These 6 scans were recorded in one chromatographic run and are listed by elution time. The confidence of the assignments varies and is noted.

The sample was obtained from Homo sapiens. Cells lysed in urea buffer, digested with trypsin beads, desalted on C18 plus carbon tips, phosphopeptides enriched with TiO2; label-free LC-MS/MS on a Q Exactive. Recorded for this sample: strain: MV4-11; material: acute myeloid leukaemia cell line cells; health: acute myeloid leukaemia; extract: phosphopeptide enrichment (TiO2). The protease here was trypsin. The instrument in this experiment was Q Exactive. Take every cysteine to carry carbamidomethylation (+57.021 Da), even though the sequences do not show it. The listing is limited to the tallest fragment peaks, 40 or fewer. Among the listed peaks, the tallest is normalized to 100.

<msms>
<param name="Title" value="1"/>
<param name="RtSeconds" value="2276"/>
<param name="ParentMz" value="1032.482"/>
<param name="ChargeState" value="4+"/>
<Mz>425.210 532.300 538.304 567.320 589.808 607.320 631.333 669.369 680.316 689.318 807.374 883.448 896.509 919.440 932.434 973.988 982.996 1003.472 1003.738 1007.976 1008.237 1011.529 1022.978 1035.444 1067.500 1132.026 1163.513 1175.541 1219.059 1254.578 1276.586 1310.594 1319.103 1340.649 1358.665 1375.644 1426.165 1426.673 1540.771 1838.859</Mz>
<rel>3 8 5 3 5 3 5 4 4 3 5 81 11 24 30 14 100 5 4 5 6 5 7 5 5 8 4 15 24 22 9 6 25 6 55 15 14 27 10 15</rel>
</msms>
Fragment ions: 1067.500 [y9]; 807.374 [y14++]; 1838.859 [y17 +PGA]; 1132.026 [y21++]; 1175.541 [y22++ +S]; 1219.059 [y23++ +S]; 1254.578 [y24++ +A]; 1319.103 [y25++ +E]; 1375.644 [y26++ +L]; 1426.165 [y27++ +T]; 1035.444 [b9]; 1163.513 [b10 +Q]; 1276.586 [b11 +I]; 689.318 [b12++ +T]; 932.434 [b27+++]; 1310.594 [y25-NH3++]; 567.320 [b5-H3PO4]; 589.808 [b11-H3PO4++]; 680.316 [b12-H2O++]; 1007.976 [p-H3PO4++++]; 1426.673 [y27++ isotope]
Proposed peptide: VERLS(ph)SGPEQITLEASSTEGHPGAPSPQHTDQTEAFQK
Confidence in the match: low, 45%
Also possible: VERLSS(ph)GPEQITLEASSTEGHPGAPSPQHTDQTEAFQK (low, 40%)
Localization is not certain.

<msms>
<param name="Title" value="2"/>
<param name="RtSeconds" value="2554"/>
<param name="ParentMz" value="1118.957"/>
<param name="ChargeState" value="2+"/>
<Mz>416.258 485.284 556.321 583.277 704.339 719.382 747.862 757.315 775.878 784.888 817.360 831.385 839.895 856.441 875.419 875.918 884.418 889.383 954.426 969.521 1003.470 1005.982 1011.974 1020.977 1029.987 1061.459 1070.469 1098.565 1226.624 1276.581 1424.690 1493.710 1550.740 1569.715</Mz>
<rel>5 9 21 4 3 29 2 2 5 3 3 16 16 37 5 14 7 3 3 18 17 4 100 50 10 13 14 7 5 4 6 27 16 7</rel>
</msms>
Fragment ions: 416.258 [y3 +LQR]; 817.360 [y6 +YAS(ph)]; 954.426 [y7 +H]; 485.284 [y4-H3PO4]; 556.321 [y5-H3PO4]; 719.382 [y6-H3PO4]; 856.441 [y7-H3PO4]; 969.521 [y8-H3PO4]; 1098.565 [y9-H3PO4]; 1226.624 [y10-H3PO4]
Proposed peptide: S(ph)WAQGSSEQELHYAS(ph)LQR
Confidence in the match: low, 45%
Also possible: SWAQGS(ph)SEQELHYAS(ph)LQR (very low, 25%); SWAQGSS(ph)EQELHYAS(ph)LQR (very low, 20%)
Localization is not certain.

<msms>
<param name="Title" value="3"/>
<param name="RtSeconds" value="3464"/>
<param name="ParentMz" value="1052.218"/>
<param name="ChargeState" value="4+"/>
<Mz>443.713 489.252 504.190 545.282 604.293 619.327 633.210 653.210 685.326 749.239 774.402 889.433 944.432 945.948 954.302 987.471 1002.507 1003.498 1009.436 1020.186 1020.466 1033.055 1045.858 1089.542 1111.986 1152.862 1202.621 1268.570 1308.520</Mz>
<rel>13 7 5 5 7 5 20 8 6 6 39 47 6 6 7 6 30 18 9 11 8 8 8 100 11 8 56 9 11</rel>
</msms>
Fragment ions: 604.293 [y5]; 774.402 [y7 +GL]; 889.433 [y8 +D]; 1002.507 [y9 +L]; 1089.542 [y10 +S]; 545.282 [y10++]; 1202.621 [y11 +L]; 685.326 [b6]; 1308.520 [b11]
Proposed peptide: NSIQNQESYEDGPCTITSNKNS(ph)DNNLLSLDGLDNEVK
Confidence in the match: very low, 15%
Also possible: NSIQNQESYEDGPCTITS(ph)NKNSDNNLLSLDGLDNEVK (very low, 15%); NSIQNQES(ph)YEDGPCTITSNKNSDNNLLSLDGLDNEVK (very low, 10%); NSIQNQESYEDGPCTIT(ph)SNKNSDNNLLSLDGLDNEVK (very low, 10%)
Localization is not certain.

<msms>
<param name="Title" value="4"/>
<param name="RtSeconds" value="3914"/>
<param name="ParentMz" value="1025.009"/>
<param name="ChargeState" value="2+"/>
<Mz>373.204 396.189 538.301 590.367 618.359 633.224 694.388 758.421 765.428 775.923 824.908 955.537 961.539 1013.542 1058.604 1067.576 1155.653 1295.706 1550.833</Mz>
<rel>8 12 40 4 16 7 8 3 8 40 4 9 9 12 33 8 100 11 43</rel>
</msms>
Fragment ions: 538.301 [y4]; 694.388 [y6 +GV]; 765.428 [y7 +A]; 961.539 [y9 +PV]; 1058.604 [y10 +P]; 1155.653 [y11 +P]; 824.908 [y16++]; 1295.706 [y13-H3PO4]; 1550.833 [y16-H3PO4]; 775.923 [y16-H3PO4++]
Proposed peptide: ATDIPASAS(ph)PPPVAGVPFFK
Confidence in the match: moderate, 80%
Also possible: ATDIPAS(ph)ASPPPVAGVPFFK (very low, 5%)
Localization is not certain.

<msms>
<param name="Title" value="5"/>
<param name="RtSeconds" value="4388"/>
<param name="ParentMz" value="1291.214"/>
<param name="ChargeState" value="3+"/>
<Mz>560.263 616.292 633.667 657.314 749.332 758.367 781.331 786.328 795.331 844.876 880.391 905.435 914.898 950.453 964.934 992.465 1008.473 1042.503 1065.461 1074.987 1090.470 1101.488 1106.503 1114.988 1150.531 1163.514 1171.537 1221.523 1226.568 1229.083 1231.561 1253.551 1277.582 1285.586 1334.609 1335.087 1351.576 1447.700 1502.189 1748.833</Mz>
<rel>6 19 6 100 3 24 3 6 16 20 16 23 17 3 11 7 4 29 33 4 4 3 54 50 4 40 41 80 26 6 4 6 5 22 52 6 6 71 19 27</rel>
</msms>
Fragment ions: 560.263 [y4]; 657.314 [y5 +P]; 758.367 [y6 +T]; 905.435 [y7 +F]; 992.465 [y8 +S]; 1106.503 [y9 +N]; 1221.523 [y10 +D]; 1334.609 [y11 +L]; 1447.700 [y12 +L]; 1748.833 [y15 +SDV]; 1277.582 [y22++]; 749.332 [b7-H3PO4]; 1163.514 [b10-H3PO4]; 1351.576 [b12-H3PO4]; 795.331 [b14-H3PO4++]; 844.876 [b15-H3PO4++]; 880.391 [b16-H3PO4++]
Proposed peptide: MS(ph)FSSNLNHYGMTHVAS(ph)VSDVLLDNSFTPPCQR
Confidence in the match: very low, 30%
Also possible: MSFS(ph)SNLNHYGMTHVAS(ph)VSDVLLDNSFTPPCQR (very low, 25%); MSFSS(ph)NLNHYGMTHVAS(ph)VSDVLLDNSFTPPCQR (very low, 20%); MS(ph)FSSNLNHYGMTHVASVS(ph)DVLLDNSFTPPCQR (very low, 10%)
Localization is not certain.

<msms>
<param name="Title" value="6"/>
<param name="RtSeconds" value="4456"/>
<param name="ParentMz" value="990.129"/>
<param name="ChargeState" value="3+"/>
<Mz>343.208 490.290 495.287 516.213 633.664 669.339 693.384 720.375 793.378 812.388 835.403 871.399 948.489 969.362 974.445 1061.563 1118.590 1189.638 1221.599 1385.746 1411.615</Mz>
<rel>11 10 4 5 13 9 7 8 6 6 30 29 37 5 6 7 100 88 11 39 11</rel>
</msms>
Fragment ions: 490.290 [y4]; 720.375 [y6 +TE]; 835.403 [y7 +D]; 948.489 [y8 +L]; 1061.563 [y9 +I]; 1118.590 [y10 +G]; 1189.638 [y11 +A]; 1385.746 [y13 +PV]; 693.384 [y13++]; 969.362 [b8]; 669.339 [b6-H3PO4]; 871.399 [b8-H3PO4]
Proposed peptide: TQLAS(ph)WSDPTEETGPVAGILDTETLEK
Confidence in the match: very low, 35%
Also possible: T(ph)QLASWSDPTEETGPVAGILDTETLEK (very low, 30%); TQLASWS(ph)DPTEETGPVAGILDTETLEK (very low, 20%)
Localization is not certain.